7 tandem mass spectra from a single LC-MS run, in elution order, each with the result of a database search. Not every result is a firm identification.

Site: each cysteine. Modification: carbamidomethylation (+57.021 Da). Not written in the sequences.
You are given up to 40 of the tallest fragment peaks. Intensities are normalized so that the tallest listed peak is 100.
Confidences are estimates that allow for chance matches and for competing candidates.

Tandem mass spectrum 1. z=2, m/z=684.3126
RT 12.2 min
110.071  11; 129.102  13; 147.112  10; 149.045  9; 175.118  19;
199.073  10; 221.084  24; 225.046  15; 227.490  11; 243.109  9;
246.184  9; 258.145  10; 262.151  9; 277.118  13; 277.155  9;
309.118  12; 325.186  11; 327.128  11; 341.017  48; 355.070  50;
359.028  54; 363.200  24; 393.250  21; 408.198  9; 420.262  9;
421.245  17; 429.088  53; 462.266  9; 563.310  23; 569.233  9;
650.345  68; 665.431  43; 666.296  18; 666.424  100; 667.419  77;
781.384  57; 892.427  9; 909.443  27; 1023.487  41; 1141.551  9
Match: ESQNQMSTVTSR
Match probability: 99%
Formula: C52H90N18O23S | Calculated mass: 1366.6147 Da | Share of listed intensity explained: 31% | Observed mass: 1366.611 Da | Residues the ladder does not order: E1-Q3
Peak identities: 175.118 (y1) | 199.073 (b2-H2O) | 262.151 (y2) | 327.128 (b3-H2O) | 363.200 (y3) | 462.266 (y4) | 563.310 (y5) | 569.233 (b5-H2O) | 650.345 (y6) | 781.384 (y7) | 909.443 (y8) | 1023.487 (y9)

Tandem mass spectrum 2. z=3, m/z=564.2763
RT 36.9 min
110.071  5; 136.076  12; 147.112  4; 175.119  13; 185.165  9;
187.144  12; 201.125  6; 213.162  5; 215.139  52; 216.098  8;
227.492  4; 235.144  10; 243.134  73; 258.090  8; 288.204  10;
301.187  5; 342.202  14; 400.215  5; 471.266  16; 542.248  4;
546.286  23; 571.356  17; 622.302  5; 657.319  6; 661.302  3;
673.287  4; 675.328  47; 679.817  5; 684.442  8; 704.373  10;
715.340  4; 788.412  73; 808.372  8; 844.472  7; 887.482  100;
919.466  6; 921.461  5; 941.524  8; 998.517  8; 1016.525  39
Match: TIDDPMVSQGLQCVK
Match probability: 90%
Formula: C70H119N19O25S2 | Calculated mass: 1689.8066 Da | Share of listed intensity explained: 14% | Observed mass: 1689.807 Da | Residues the ladder does not order: T1-I2, D3-P5, S8-Q9, G10-V14
Peak identities: 147.112 (y1) | 187.144 (a2) | 215.139 (b2) | 542.248 (b5) | 673.287 (b6) | 704.373 (y6) | 919.466 (y8)
Likely interfering peptide: VSPCLPVLSR (2+, m/z 564.31): 175.119 (y1) | 571.356 (y5) | 684.442 (y6) | 844.472 (y7) | 941.524 (y8)

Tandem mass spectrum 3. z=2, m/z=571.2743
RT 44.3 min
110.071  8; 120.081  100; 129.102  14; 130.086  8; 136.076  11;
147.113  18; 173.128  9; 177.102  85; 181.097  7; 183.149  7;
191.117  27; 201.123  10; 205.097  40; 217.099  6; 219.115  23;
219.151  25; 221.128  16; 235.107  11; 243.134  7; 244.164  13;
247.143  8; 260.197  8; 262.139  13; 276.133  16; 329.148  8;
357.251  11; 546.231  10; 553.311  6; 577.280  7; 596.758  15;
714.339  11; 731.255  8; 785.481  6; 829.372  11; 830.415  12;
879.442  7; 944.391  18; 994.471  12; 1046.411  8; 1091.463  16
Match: FDDIDIEFK
Match probability: 90%
Formula: C53H76N10O18 | Calculated mass: 1140.5339 Da | Share of listed intensity explained: 26% | Observed mass: 1140.534 Da | Residues the ladder does not order: D3-F8
Peak identities: 120.081 (imm. F) | 129.102 (y1-H2O) | 130.086 (y1-NH3) | 147.113 (y1) | 235.107 (a2) | 879.442 (y7) | 994.471 (y8)
Likely interfering peptide: GFAFVTFDDHDTVDK (3+, m/z 571.93): 205.097 (b2) | 262.139 (y2) | 276.133 (b3) | 577.280 (y5) | 714.339 (y6) | 829.372 (y7) | 944.391 (y8) | 1091.463 (y9)

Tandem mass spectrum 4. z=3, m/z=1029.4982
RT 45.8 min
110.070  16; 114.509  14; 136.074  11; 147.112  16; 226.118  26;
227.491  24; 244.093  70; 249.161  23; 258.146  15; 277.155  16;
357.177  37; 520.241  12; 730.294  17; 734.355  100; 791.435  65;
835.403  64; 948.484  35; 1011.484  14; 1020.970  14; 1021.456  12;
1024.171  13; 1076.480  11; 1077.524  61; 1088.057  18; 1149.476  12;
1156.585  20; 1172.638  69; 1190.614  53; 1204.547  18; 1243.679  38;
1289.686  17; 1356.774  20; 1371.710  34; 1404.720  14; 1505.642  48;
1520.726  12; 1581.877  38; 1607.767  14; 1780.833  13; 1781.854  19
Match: DQLYQQHYQWDPQLAPTRPQGLFEK
Match probability: 90%
Formula: C141H204N38O41 | Calculated mass: 3085.5046 Da | Share of listed intensity explained: 51% | Observed mass: 3085.473 Da | Residues the ladder does not order: D1-Q2, Q5-Y8, W10-D11, P12-Q13, P16-E24
Peak identities: 110.070 (imm. H) | 136.074 (imm. Y) | 147.112 (y1) | 226.118 (int(PQ)) | 244.093 (b2) | 249.161 (int(LY-CO)) | 258.146 (y2-H2O) | 277.155 (int(LY)) | 357.177 (b3) | 520.241 (b4) | 791.435 (y14++) | 948.484 (y23+++) | 1076.480 (b8) | 1172.638 (y10) | 1204.547 (b9) | 1243.679 (y11) | 1356.774 (y12) | 1505.642 (b11) | 1581.877 (y14)

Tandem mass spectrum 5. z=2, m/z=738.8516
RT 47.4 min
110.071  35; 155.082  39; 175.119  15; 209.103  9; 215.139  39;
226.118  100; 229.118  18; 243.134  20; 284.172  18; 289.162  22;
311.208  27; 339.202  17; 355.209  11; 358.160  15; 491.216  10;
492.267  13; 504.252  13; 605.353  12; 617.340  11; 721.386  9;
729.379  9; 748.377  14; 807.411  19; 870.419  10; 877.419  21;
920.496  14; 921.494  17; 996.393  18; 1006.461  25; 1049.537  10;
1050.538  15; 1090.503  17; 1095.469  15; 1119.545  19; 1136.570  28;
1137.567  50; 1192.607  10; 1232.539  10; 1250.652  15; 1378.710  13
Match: IDELEEMLTNNR
Match probability: 99%
Formula: C60H101N17O24S | Calculated mass: 1475.6926 Da | Share of listed intensity explained: 22% | Observed mass: 1475.689 Da | Residues the ladder does not order: I1-D2, T9-N10
Peak identities: 175.119 (y1) | 229.118 (b2) | 289.162 (y2) | 358.160 (b3) | 504.252 (y4) | 617.340 (y5) | 748.377 (y6) | 877.419 (y7) | 1006.461 (y8) | 1119.545 (y9)

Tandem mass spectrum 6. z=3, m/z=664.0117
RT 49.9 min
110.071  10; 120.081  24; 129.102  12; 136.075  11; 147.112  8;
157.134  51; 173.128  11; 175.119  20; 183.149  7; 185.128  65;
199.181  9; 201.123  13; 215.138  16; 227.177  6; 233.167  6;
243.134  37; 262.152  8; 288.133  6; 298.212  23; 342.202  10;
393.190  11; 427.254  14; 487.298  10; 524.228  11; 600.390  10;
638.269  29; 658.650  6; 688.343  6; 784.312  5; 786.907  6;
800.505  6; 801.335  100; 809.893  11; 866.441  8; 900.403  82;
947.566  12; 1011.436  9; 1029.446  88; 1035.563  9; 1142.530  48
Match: GPSITLDTACSSSLLALQR
Match probability: 60%
Also possible: something else, 40%
Observed mass: 1989.013 Da
Peak identities: 175.119 (y1) | 487.298 (y4) | 600.390 (y5) | 800.505 (y7) | 866.441 (y16-NH3++)
Likely interfering peptide: ALLEVYNMMSR (2+, m/z 663.83): 185.128 (b2) | 262.152 (y2) | 298.212 (b3) | 393.190 (y3) | 427.254 (b4) | 524.228 (y4) | 801.335 (y6) | 900.403 (y7) | 1029.446 (y8) | 1142.530 (y9)

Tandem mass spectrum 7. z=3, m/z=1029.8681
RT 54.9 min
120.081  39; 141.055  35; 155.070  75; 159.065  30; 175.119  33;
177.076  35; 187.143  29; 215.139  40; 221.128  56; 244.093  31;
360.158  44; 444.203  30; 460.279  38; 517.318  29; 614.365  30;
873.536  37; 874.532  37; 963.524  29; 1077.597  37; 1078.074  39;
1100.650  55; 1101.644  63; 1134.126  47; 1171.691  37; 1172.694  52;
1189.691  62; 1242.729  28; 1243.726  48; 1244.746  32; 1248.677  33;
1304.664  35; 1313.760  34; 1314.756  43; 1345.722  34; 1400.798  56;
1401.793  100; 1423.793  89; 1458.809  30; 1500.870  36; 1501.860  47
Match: ITSCMEVLDLFLNQPHPVLSSFVLAEK
Match probability: 90%
Formula: C140H223N33O41S2 | Calculated mass: 3086.5821 Da | Share of listed intensity explained: 32% | Observed mass: 3086.582 Da | Residues the ladder does not order: I1-T2, S3-V7, D9-L10, F11-Q14, P15-H16, P17-V23, L24-K27
Peak identities: 120.081 (imm. F) | 187.143 (a2) | 215.139 (b2) | 360.158 (int(MEV)) | 460.279 (y4) | 963.524 (y17++) | 1077.597 (y19++) | 1134.126 (y20++) | 1171.691 (y11-H2O) | 1172.694 (y11-H2O M+1) | 1189.691 (y11) | 1423.793 (y13)

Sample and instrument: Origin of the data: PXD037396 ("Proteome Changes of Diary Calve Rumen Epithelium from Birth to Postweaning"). The origin of the sample is Bos taurus. Proteolysis was carried out with trypsin. Acquisition details: instrument Q Exactive HF, fragmentation HCD.